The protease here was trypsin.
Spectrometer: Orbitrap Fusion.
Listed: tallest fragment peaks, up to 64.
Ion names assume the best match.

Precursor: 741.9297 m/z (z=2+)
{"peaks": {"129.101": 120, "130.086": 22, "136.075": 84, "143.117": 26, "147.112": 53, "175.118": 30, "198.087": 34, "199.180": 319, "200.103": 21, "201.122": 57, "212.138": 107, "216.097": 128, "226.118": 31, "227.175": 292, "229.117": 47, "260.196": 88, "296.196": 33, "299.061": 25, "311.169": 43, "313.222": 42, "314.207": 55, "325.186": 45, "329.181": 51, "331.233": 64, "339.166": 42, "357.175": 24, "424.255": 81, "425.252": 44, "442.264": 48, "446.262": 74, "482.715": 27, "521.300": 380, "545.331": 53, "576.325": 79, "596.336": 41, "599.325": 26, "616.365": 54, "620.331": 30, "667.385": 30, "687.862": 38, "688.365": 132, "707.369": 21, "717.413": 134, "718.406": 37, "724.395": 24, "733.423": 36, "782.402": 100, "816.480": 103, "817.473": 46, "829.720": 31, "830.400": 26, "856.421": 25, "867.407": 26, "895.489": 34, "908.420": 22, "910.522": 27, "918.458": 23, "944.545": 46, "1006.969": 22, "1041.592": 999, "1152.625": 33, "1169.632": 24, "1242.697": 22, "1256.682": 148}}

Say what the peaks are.
y1 = 147.112, y2 = 260.196, y4 = 446.262, y5 = 545.331, y6 = 616.365, y7 = 717.413, y8 = 816.480, y9 = 944.545, y10 = 1041.592, y10(2+) = 521.300, y12 = 1256.682, b2 = 227.175, b3 = 314.207, b4 = 442.264, b6 = 667.385, y1-H2O = 129.101, y1-NH3 = 130.086, y11-NH3 = 1152.625, y11-H2O(2+) = 576.325, y12-NH3(2+) = 620.331, b3-H2O = 296.196, b4-H2O = 424.255, a2 = 199.180, prec-NH3(2+) = 733.423, SQ-H2O internal = 198.087, LS internal = 201.122, SQ internal = 216.097, QP internal = 226.118, DI internal = 229.117, LSQ-H2O internal = 311.169, PQV internal = 325.186, LSQ internal = 329.181, AVAD internal = 357.175, PQVTAV internal = 596.336

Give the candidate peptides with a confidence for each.
#1 ILSQPQVTAVADIK (very strong, 99%)

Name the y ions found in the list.
y1, y2, y4, y5, y6, y7, y8, y9, y10 and y12.

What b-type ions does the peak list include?
b2, b3, b4 and b6.

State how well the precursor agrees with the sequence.
From the calculated m/z, 741.9299, an error of -0.3 ppm follows.

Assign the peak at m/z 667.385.
The signal at m/z 667.385 corresponds to b6, namely the first 6 residues (ILSQPQ), charge 1+.